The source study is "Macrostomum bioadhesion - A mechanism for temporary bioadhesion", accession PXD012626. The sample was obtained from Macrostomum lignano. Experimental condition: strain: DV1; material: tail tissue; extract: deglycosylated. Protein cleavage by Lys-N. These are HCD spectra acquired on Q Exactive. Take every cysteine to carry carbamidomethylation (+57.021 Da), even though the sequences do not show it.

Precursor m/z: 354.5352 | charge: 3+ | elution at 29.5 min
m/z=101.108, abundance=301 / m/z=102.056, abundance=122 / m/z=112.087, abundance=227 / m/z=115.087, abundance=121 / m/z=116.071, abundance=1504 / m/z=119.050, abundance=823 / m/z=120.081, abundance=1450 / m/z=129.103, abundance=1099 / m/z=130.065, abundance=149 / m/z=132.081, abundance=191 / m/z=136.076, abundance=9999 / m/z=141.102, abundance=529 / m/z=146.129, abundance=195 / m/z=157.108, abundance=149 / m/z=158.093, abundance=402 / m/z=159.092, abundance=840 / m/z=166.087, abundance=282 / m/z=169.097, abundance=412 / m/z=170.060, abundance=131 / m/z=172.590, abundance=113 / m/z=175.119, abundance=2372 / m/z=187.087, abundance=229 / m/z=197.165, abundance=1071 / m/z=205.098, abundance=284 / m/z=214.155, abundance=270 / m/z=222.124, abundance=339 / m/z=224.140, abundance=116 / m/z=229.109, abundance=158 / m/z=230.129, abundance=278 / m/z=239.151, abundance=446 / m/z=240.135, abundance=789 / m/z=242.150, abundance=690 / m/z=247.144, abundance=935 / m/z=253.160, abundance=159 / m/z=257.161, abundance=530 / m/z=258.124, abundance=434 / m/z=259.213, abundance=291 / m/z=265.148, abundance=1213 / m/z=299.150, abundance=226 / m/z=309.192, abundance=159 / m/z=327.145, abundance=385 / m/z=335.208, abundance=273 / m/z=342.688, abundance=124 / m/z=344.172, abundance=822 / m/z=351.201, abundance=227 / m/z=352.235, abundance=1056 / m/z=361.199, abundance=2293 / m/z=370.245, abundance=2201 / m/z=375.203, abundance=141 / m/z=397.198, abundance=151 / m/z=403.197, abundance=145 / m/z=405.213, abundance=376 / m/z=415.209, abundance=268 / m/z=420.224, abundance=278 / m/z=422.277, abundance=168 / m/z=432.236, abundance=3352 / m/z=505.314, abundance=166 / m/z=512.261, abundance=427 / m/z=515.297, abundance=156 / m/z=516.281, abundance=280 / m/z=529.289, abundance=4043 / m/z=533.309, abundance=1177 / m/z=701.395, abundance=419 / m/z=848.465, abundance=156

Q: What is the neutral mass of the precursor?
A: Neutral mass = 3 × (m/z − 1.00728) = 1060.584 Da.

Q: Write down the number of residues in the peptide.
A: 8 residues in total.

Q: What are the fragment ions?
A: 175.119 (y1 +R), 361.199 (y2 +W), 432.236 (y3 +A), 529.289 (y4 +P), 265.148 (y4^2+), 257.161 (b2 +KQ), 370.245 (b3 +L), 533.309 (b4 +Y), 701.395 (b6 +PA), 351.201 (b6^2+), 157.108 (y1-18), 158.093 (y1-17), 344.172 (y2-17), 172.590 (y2-17^2+), 415.209 (y3-17), 512.261 (y4-17), 239.151 (b2-18), 240.135 (b2-17), 352.235 (b3-18), 515.297 (b4-18), 516.281 (b4-17), 342.688 (b6-17^2+), 101.108 (a1), 505.314 (a4), 141.102 (PA-28 internal), 169.097 (PA internal), 214.155 (QL-28 internal), 230.129 (AW-28 internal), 242.150 (QL internal), 258.124 (AW internal), 405.213 (QLY internal), 112.087 (immonium R-17), 136.076 (immonium Y), 159.092 (immonium W)

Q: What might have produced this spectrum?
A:
  KQLYPAWR (99%)

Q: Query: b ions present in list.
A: b2, b3, b4 and b6.

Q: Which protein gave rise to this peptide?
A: Uncharacterized protein (BOX15_Mlig022516g2, A0A267F2H9), residues 88 to 95; the same sequence is also encoded elsewhere (other genes: 1).

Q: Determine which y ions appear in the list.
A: y1, y2, y3 and y4.